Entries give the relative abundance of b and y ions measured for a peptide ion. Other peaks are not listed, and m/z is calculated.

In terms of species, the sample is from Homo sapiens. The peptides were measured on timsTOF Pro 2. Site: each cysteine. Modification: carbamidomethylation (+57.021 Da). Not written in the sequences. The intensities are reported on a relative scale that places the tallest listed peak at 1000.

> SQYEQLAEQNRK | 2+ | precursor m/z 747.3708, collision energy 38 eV
{"mz": 216.098, "i": 1000} <b2>
{"mz": 379.161, "i": 747} <b3>
{"mz": 417.257, "i": 279} <y3>
{"mz": 508.204, "i": 392} <b4>
{"mz": 545.315, "i": 583} <y4>
{"mz": 636.262, "i": 190} <b5>
{"mz": 674.358, "i": 418} <y5>
{"mz": 745.395, "i": 722} <y6>
{"mz": 749.346, "i": 456} <b6>
{"mz": 820.384, "i": 418} <b7>
{"mz": 858.479, "i": 759} <y7>
{"mz": 986.538, "i": 785} <y8>
{"mz": 1115.580, "i": 671} <y9>
{"mz": 1278.644, "i": 127} <y10>

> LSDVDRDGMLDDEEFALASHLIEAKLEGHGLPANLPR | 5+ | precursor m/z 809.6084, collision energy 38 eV
{"mz": 272.172, "i": 519} <y2>
{"mz": 334.198, "i": 688} <y6 2+>
{"mz": 487.780, "i": 406} <y9 2+>
{"mz": 495.221, "i": 415} <b9 2+>
{"mz": 499.299, "i": 490} <y4>
{"mz": 516.291, "i": 1000} <y10 2+>
{"mz": 551.763, "i": 292} <b10 2+>
{"mz": 570.336, "i": 236} <y5>
{"mz": 580.812, "i": 104} <y11 2+>
{"mz": 609.277, "i": 255} <b11 2+>
{"mz": 637.354, "i": 736} <y12 2+>
{"mz": 666.790, "i": 443} <b12 2+>
{"mz": 667.389, "i": 613} <y6>
{"mz": 686.347, "i": 443} <b6>
{"mz": 701.402, "i": 94} <y13 2+>
{"mz": 736.920, "i": 208} <y14 2+>
{"mz": 780.473, "i": 481} <y7>
{"mz": 801.442, "i": 321} <y15 2+>
{"mz": 837.494, "i": 255} <y8>
{"mz": 857.984, "i": 368} <y16 2+>
{"mz": 914.526, "i": 283} <y17 2+>
{"mz": 961.428, "i": 274} <b17 2+>
{"mz": 974.553, "i": 302} <y9>
{"mz": 983.055, "i": 462} <y18 2+>
{"mz": 989.436, "i": 519} <b9>
{"mz": 1026.571, "i": 123} <y19 2+>
{"mz": 1031.574, "i": 396} <y10>
{"mz": 1062.090, "i": 358} <y20 2+>
{"mz": 1102.520, "i": 500} <b10>
{"mz": 1108.992, "i": 104} <b20 2+>
{"mz": 1118.632, "i": 528} <y21 2+>
{"mz": 1154.150, "i": 642} <y22 2+>
{"mz": 1160.617, "i": 226} <y11>
{"mz": 1217.547, "i": 94} <b11>
{"mz": 1227.684, "i": 330} <y23 2+>
{"mz": 1273.701, "i": 189} <y12>
{"mz": 1356.727, "i": 94} <y25 2+>
{"mz": 1401.796, "i": 94} <y13>
{"mz": 1461.616, "i": 104} <b13>

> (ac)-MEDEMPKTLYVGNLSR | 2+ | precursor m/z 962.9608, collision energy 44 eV
{"mz": 262.151, "i": 1000} <y2>
{"mz": 303.101, "i": 392} <b2>
{"mz": 418.128, "i": 734} <b3>
{"mz": 489.278, "i": 570} <y4>
{"mz": 546.299, "i": 456} <y5>
{"mz": 547.170, "i": 671} <b4>
{"mz": 645.368, "i": 291} <y6>
{"mz": 808.431, "i": 519} <y7>
{"mz": 903.359, "i": 316} <b7>
{"mz": 921.515, "i": 607} <y8>
{"mz": 1022.563, "i": 696} <y9>
{"mz": 1150.658, "i": 494} <y10>
{"mz": 1247.711, "i": 418} <y11>
{"mz": 1378.751, "i": 291} <y12>

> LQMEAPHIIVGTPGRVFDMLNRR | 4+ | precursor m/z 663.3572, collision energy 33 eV
{"mz": 331.220, "i": 597} <y2>
{"mz": 373.190, "i": 597} <b3>
{"mz": 573.270, "i": 319} <b5>
{"mz": 595.324, "i": 819} <b11 2+>
{"mz": 645.847, "i": 903} <b12 2+>
{"mz": 689.388, "i": 361} <y5>
{"mz": 694.374, "i": 139} <b13 2+>
{"mz": 722.884, "i": 333} <b14 2+>
{"mz": 759.902, "i": 528} <y13 2+>
{"mz": 804.414, "i": 847} <y6>
{"mz": 807.382, "i": 542} <b7>
{"mz": 809.436, "i": 681} <y14 2+>
{"mz": 850.469, "i": 1000} <b16 2+>
{"mz": 865.978, "i": 722} <y15 2+>
{"mz": 922.520, "i": 347} <y16 2+>
{"mz": 1033.550, "i": 139} <b9>
{"mz": 1075.094, "i": 500} <y19 2+>
{"mz": 1103.579, "i": 139} <b20 2+>